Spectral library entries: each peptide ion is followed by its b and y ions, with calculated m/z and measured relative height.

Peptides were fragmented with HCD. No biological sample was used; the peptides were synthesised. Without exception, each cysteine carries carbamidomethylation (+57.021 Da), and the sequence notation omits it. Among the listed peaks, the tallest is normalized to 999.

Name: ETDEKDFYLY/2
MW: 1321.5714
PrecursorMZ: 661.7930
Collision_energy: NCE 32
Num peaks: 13
182.081 999 y1
231.098 46 b2
295.165 348 y2
346.124 45 b3
475.167 40 b4
603.262 58 b5
718.289 150 b6
720.324 12 y5
865.357 252 b7
977.461 16 y7
1028.421 237 b8
1092.488 38 y8
1141.505 24 b9

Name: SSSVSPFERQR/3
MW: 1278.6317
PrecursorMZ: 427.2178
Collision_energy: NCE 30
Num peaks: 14
175.071 139 b2
175.119 53 y1
230.143 33 y3++
262.103 5 b3
303.178 19 y2
368.198 13 y5++
416.725 240 y6++
459.279 25 y3
460.241 571 y7++
509.775 296 y8++
553.291 999 y9++
596.807 246 y10++
832.442 31 y6
919.474 23 y7

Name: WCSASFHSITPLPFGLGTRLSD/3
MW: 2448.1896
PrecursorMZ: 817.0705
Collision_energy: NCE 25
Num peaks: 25
347.117 121 b2
531.783 999 y10++
588.325 22 y11++
589.258 95 b10++
591.310 20 y5
636.851 186 y12++
637.785 30 b11++
648.331 235 y6
687.375 124 y13++
694.327 275 b12++
742.853 92 b13++
761.415 100 y7
818.437 271 y8
844.898 33 b15++
901.440 74 b16++
965.505 169 y9
973.013 39 y18++
980.475 35 b18++
1008.531 61 y19++
1052.047 242 y20++
1062.558 650 y10
1132.062 31 y21++
1177.510 122 b10
1272.695 142 y12
1387.646 223 b12

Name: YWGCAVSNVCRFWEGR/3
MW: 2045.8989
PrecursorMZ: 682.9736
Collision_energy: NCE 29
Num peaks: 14
175.119 32 y1
232.140 43 y2
350.150 75 b2
407.171 17 b3
505.735 9 y7++
547.262 11 y4
555.269 11 y8++
612.291 9 y9++
655.807 73 y10++
705.341 77 y11++
740.859 99 y12++
820.875 86 y13++
849.385 999 y14++
942.425 101 y15++

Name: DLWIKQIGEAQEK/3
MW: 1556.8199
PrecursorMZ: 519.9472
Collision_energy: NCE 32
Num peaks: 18
147.113 124 y1
229.118 223 b2
276.155 135 y2
404.214 98 y3
415.198 204 b3
475.251 351 y4
515.780 679 y9++
528.282 107 b4
572.322 402 y10++
604.294 193 y5
641.843 30 b11++
661.315 999 y6
665.362 580 y11++
706.364 24 b12++
774.399 405 y7
784.435 240 b6
902.458 415 y8
1030.553 313 y9

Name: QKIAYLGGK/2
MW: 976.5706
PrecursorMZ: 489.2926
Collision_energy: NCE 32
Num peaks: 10
147.113 999 y1
204.134 250 y2
261.156 809 y3
374.240 365 y4
387.729 78 b7++
425.263 88 y8++
537.303 426 y5
608.340 792 y6
721.424 750 y7
831.472 67 b8